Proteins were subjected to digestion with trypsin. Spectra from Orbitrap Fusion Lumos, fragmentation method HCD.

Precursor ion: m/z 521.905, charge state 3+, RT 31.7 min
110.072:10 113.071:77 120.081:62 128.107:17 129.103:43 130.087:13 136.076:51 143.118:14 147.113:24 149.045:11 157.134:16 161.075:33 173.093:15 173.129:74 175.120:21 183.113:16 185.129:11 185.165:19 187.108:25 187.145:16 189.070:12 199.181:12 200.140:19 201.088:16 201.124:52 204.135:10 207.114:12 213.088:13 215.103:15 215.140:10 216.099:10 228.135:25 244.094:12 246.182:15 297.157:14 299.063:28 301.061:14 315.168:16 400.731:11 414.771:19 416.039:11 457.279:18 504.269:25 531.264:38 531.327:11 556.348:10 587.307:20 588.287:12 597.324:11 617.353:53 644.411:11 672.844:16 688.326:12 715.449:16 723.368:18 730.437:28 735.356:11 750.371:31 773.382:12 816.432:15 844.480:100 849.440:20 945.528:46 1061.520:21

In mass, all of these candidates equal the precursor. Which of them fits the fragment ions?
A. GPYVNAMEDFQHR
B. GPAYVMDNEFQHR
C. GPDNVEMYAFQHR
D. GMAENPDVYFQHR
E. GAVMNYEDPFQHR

Choice D (GMAENPDVYFQHR).

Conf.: 0.99
Ion assignments:
175.120 y1
587.307 y4
750.371 y5
849.440 y6
1061.520 y8
531.264 y8(2+)
588.287 y9(2+)
688.326 y11(2+)
189.070 b2
161.075 a2
110.072 immonium H
120.081 immonium F
136.076 immonium Y